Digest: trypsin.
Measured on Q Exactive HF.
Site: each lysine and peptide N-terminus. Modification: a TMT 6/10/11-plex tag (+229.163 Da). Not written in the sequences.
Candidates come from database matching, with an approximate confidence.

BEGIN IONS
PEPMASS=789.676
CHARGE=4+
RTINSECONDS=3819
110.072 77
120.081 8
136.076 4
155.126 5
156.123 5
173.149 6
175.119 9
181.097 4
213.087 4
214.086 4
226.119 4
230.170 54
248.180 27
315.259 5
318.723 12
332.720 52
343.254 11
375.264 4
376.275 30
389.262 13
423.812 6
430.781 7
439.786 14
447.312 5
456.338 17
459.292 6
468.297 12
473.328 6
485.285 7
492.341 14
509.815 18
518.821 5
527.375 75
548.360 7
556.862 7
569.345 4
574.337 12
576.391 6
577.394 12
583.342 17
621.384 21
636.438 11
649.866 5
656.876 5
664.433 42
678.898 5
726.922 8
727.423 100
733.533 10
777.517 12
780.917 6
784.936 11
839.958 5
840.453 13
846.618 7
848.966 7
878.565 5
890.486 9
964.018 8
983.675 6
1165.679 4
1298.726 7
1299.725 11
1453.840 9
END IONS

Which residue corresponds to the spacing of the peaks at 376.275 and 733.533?
The residue matching the gap of 357.258 is lysine (K) with a TMT 6/10/11-plex tag, residue mass 357.258.

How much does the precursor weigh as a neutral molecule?
3154.675 Da; that is (m/z − 1.00728) times 4.

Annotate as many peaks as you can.
ion	m/z
Imm-H	110.072
Imm-F	120.081
int DP	213.087
cleaved tag	230.170
a1	315.259
b4++	332.720
b1	343.254
y1	376.275
b5++	389.262
y3++	423.812
b6-H2O++	430.781
b6++	439.786
b2	456.338
b7-H2O++	459.292
b7++	468.297
y8+++	485.285
y4++	492.341
b8-H2O++	509.815
b8++	518.821
b3	527.375
y5++	556.862
b9-H2O++	574.337
b9++	583.342
y6++	621.384
a4	636.438
b10++	656.876
b4	664.433
y7++	678.898
y8++	727.423
y2	733.533
b5	777.517
y9++	784.936
y10-H2O++	839.958
y10-NH3++	840.453
y3	846.618
y10++	848.966
b6	878.565
y4	983.675
b9	1165.679
y8	1453.840

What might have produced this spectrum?
ILAHLTGTEFM[Oxidation]QDPDEEHLKK (99%)

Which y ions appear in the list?
y1, y2, y3, y4, y5, y6, y7, y8, y9 and y10.

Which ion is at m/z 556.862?
mz=556.862; ion=y5++; description=the last 5 residues (EHLKK), charge 2+